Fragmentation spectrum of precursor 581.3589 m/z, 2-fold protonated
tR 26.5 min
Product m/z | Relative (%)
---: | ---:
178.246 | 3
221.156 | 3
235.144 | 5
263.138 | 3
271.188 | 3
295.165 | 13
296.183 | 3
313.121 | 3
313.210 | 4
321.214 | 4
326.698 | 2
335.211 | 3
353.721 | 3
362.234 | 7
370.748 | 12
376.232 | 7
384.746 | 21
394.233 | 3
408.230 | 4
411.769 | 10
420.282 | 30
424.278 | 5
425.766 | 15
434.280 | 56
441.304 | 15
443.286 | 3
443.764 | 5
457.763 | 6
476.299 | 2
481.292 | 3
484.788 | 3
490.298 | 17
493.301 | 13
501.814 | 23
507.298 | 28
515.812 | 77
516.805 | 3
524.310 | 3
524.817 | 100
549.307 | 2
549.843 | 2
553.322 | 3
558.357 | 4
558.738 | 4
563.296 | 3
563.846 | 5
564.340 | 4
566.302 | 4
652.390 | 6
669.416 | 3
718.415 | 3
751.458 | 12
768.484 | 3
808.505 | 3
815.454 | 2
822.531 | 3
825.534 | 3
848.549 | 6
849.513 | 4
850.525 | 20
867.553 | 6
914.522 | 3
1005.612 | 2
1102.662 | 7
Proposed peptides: {"RRKEVVVYL": 0.99}
Backbone bonds with an ion: 7 of 8
Protein's organism: Homo sapiens
Precursor neutral mass: 1160.703 Da
Order taken from the database: E4-V5
Fragment annotation:
y_2	295.17
y_3	394.23
y_4	493.30
y_7	849.51
y_8	1005.61
b_2	313.21
b_3	441.30
b_5	669.42
b_5++	335.21
b_6	768.48
b_6++	384.75
b_7	867.55
b_7++	434.28
b_8++	515.81
b_2-NH3	296.18
b_3-NH3	424.28
b_4-NH3	553.32
b_5-NH3	652.39
b_5-NH3++	326.70
b_6-NH3	751.46
b_6-NH3++	376.23
b_7-NH3	850.53
b_7-NH3++	425.77
b_8-NH3++	507.30
VY-CO internal	235.14
VY internal	263.14

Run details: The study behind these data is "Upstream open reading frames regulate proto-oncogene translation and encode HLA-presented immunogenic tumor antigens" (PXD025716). Source organism: Homo sapiens. Sample conditions: material: CD34-enriched hematopoietic progenitor cells from mobilized blood; clinical group: benign (no hematological malignancy); extract: HLA class I peptides (W6/32 immunoaffinity); method: nano-LC-MS/MS, Orbitrap Fusion Lumos, CID, positive. Measurement was carried out with no protease digestion. Fragmented by CID.